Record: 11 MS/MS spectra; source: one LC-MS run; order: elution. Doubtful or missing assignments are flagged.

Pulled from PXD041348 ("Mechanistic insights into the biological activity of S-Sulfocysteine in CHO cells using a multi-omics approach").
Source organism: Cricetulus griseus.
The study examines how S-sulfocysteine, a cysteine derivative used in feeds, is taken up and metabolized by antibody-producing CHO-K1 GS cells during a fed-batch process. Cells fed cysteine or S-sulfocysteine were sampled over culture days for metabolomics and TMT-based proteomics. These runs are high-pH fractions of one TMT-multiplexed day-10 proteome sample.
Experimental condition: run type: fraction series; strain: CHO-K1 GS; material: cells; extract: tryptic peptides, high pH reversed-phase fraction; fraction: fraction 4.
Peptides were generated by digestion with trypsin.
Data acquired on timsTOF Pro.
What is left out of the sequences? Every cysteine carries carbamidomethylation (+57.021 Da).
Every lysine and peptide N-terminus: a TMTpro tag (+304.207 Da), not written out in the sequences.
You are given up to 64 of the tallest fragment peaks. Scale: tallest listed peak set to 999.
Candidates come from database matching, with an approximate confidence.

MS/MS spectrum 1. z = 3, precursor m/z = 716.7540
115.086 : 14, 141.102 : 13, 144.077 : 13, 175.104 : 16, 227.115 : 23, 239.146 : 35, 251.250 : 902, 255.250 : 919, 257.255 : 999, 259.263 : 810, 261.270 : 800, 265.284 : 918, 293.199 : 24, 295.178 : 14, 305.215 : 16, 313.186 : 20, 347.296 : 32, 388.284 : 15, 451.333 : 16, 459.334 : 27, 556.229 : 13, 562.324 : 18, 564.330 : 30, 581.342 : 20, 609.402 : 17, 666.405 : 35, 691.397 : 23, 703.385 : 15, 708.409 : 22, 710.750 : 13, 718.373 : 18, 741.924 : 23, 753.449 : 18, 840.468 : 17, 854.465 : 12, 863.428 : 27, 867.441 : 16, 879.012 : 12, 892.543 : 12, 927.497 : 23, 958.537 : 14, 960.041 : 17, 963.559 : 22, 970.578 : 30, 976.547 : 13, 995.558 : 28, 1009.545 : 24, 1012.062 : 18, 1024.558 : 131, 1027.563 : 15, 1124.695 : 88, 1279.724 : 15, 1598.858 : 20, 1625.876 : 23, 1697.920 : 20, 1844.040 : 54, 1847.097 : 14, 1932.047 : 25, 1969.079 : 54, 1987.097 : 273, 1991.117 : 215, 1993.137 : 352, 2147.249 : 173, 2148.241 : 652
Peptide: SATQKPSSSGSAK
Confidence in the match: 90%
Monoisotopic mass: 2147.2368 Da
Error: +1.6 ppm
Fragment assignments: precursor (2148.241) | y8 (1024.558) | b5 (1124.695) | y4 (666.405) | b3 (564.330) | b9++ (741.924) | y7 (927.497) | b12 (1697.920) | y5 (753.449) | y6 (840.468) | intact tag (305.215) | precursor-H2O+++ (710.750) | y12++ (879.012)

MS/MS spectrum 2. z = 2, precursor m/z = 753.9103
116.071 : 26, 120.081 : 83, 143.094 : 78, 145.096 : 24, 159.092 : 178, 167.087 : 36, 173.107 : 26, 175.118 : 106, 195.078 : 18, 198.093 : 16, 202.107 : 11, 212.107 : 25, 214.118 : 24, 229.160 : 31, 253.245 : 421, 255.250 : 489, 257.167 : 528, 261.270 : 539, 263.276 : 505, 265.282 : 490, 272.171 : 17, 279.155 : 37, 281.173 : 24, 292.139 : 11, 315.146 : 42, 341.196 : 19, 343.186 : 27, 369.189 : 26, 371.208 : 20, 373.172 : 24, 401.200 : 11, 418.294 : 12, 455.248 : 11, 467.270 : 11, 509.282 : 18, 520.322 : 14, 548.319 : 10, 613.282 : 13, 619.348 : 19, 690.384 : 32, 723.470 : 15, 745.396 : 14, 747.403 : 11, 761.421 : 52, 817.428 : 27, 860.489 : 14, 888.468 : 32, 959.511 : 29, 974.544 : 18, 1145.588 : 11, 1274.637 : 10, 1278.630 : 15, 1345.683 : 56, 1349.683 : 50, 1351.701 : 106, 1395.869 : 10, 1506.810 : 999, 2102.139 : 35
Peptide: GWAAAVNFNPR
Confidence in the match: 90%
Monoisotopic mass: 1505.8064 Da
Error: -0.2 ppm
Fragment assignments: precursor (1506.810) | imm(W) (159.092) | y1 (175.118) | imm(F) (120.081) | b5 (761.421) | b4 (690.384) | y8 (888.468) | y9 (959.511) | y7 (817.428) | y3-NH3 (369.189) | b3 (619.348) | b7 (974.544) | y2 (272.171) | a2 (520.322) | precursor-NH3++ (745.396) | b6 (860.489) | y10 (1145.588) | b2 (548.319)

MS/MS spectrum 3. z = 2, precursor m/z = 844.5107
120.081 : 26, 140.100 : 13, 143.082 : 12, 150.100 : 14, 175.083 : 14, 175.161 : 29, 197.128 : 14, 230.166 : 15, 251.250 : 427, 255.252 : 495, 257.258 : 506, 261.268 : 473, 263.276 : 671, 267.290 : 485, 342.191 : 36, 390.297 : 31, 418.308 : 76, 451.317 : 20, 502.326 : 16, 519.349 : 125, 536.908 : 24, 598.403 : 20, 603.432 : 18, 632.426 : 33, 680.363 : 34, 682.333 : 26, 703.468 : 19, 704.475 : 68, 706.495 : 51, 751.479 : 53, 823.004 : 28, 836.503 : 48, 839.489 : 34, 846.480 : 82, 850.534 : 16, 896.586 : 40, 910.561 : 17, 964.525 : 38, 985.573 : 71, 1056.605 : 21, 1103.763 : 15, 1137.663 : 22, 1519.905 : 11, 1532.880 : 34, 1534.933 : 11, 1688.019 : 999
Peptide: LTLAFSAQTK
Confidence in the match: 90%
Monoisotopic mass: 1687.0166 Da
Error: -5.7 ppm
Fragment assignments: precursor (1688.019) | b2 (519.349) | y6 (985.573) | b3 (632.426) | a1 (390.297) | imm(F) (120.081) | y7 (1056.605) | y1 (451.317) | b4 (703.468) | b5 (850.534)

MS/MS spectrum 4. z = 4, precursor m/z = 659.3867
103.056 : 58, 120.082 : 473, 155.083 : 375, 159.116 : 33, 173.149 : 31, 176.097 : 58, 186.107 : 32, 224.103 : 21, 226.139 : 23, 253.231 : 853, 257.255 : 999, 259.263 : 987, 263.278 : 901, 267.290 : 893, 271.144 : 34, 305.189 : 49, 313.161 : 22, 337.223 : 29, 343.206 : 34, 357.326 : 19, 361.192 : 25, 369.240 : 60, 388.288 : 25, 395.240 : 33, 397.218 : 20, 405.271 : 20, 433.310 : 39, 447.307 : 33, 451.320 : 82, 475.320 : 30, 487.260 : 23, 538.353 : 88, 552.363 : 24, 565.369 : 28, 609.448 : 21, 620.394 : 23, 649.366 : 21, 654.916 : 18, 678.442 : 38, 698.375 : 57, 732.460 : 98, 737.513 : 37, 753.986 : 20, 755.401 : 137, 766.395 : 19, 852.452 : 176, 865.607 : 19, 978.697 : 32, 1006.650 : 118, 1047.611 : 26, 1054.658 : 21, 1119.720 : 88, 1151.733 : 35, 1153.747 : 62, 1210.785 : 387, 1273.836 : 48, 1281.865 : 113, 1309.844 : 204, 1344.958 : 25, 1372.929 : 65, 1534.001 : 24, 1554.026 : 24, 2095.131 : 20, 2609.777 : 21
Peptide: KGVLFGVPGAFTPGCSK
Confidence in the match: 99%
Monoisotopic mass: 2633.5185 Da
Error: -0.3 ppm
Fragment assignments: imm(F) (120.082) | b6 (1210.785) | b7 (1309.844) | y5 (852.452) | y4 (755.401) | b9++ (732.460) | y2 (538.353) | y1 (451.320) | b5 (1153.747) | y3 (698.375) | y1-H2O (433.310) | b1 (737.513) | b3++ (447.307) | a3 (865.607)

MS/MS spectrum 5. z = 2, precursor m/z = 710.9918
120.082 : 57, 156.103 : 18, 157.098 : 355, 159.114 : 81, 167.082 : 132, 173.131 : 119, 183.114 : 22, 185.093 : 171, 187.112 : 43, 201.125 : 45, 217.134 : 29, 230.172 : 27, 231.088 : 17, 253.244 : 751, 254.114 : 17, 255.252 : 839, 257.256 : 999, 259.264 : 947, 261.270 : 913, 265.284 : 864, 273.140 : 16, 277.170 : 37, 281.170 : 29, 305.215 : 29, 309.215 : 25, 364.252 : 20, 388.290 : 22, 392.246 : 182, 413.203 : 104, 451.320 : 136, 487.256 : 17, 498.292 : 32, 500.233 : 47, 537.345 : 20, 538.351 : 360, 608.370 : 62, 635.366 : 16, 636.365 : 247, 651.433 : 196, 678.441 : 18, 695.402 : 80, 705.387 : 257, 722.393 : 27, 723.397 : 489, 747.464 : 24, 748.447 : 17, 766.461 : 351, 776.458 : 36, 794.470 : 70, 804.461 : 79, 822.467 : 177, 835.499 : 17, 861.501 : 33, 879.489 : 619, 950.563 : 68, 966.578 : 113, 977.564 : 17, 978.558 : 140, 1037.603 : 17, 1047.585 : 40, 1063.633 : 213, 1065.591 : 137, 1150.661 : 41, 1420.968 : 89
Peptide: LILVLNK
Confidence in the match: 80%
Fragment assignments: y1 (451.320) | precursor (1420.968) | intact tag (305.215) | y3 (678.441)
Likely co-fragmented peptide: SPFSVGVSPSLDLSK (3+), giving y2 (538.351) | b3 (636.365) | y3 (651.433) | b4 (723.397) | y4 (766.461) | b5 (822.467) | b6 (879.489) | y6 (966.578) | b7 (978.558) | y7 (1063.633) | b8 (1065.591) | y8 (1150.661)

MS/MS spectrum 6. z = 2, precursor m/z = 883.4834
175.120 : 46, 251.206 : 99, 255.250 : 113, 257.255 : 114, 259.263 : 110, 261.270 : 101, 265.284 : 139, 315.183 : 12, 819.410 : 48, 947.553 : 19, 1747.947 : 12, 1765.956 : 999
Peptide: LGLIMDGCNSLLR
Confidence in the match: 60%
Fragment assignments: precursor (1765.956) | y7 (819.410) | y1 (175.120) | b6 (947.553)

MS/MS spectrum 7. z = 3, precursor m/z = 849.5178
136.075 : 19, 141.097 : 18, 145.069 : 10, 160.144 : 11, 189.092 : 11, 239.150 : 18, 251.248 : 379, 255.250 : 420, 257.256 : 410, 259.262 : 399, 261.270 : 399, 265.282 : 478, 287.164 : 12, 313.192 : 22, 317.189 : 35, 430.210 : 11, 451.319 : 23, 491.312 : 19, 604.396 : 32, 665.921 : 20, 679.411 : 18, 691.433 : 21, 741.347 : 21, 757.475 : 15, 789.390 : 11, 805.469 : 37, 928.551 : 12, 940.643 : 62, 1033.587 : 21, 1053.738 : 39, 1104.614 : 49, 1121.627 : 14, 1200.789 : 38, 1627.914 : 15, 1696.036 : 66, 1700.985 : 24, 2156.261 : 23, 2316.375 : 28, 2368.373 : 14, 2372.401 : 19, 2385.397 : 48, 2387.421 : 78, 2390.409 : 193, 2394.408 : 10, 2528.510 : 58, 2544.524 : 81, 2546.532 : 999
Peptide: SVLSGGLDALEFIGKK
Confidence in the match: 45%
Other contenders: SVISGGLDALEFIGKK (45%)
I/L variants: identical fragment masses.
Fragment assignments, assuming the first: precursor (2546.532) | y3 (940.643) | b9 (1104.614) | y4 (1053.738) | y5 (1200.789) | b6 (805.469) | b3 (604.396) | y1 (451.319) | b8 (1033.587) | b4 (691.433) | b2 (491.312) | y8++ (757.475) | y12++ (928.551)

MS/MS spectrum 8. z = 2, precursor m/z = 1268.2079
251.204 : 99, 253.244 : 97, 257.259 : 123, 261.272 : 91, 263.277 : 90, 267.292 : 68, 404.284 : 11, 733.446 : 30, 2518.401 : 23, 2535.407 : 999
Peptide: VTIDPENNLISIWNNGK
Confidence in the match: 60%
Fragment assignments: precursor (2535.407) | b4 (733.446) | b1 (404.284)

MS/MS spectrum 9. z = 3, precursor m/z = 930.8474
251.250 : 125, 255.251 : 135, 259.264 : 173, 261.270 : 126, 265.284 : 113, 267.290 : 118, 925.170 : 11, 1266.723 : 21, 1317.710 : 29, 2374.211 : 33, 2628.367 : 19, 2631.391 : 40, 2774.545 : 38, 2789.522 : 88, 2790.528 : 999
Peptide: INASMLAQYIDRPVCFVGK
Confidence in the match: 60%
Fragment assignments: precursor (2790.528) | y8 (1266.723) | precursor-NH3+++ (925.170)

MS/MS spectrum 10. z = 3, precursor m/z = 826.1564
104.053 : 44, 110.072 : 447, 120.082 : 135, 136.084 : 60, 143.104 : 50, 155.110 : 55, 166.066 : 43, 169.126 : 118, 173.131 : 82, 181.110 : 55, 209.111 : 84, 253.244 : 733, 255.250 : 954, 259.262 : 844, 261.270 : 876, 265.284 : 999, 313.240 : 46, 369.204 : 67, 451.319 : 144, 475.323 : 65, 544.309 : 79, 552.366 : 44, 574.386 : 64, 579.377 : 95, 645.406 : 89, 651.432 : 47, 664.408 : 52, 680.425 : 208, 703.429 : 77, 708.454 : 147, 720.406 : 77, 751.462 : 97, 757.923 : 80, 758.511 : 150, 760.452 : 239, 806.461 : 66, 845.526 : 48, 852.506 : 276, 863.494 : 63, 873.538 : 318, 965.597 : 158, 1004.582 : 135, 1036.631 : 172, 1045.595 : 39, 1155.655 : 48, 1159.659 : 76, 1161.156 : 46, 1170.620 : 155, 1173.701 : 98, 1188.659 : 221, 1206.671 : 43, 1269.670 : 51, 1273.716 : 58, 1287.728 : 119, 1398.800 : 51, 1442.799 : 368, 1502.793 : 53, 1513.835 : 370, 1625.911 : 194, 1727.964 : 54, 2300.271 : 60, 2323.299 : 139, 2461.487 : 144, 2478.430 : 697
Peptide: GLVAIPVSIFFSQPHQK
Confidence in the match: 90%
Monoisotopic mass: 2475.4499 Da
Error: -1.0 ppm
Fragment assignments: imm(H) (110.072) | b5 (758.511) | y1 (451.319) | b16-H2O++ (1004.582) | imm(F) (120.082) | y2 (579.377) | b2 (475.323) | b3 (574.386)

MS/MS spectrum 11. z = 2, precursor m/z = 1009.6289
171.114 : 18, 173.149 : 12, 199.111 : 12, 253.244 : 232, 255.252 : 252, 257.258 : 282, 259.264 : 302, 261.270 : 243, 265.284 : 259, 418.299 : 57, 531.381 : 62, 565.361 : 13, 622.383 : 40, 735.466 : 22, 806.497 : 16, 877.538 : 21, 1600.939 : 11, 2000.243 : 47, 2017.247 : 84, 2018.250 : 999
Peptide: ILPTLEAVAALGNK
Confidence in the match: 90%
Monoisotopic mass: 2017.2433 Da
Error: -0.0 ppm
Fragment assignments: precursor (2018.250) | b2 (531.381) | b1 (418.299) | y3 (622.383) | y4 (735.466) | y6 (877.538) | y5 (806.497) | y2 (565.361) | y13 (1600.939)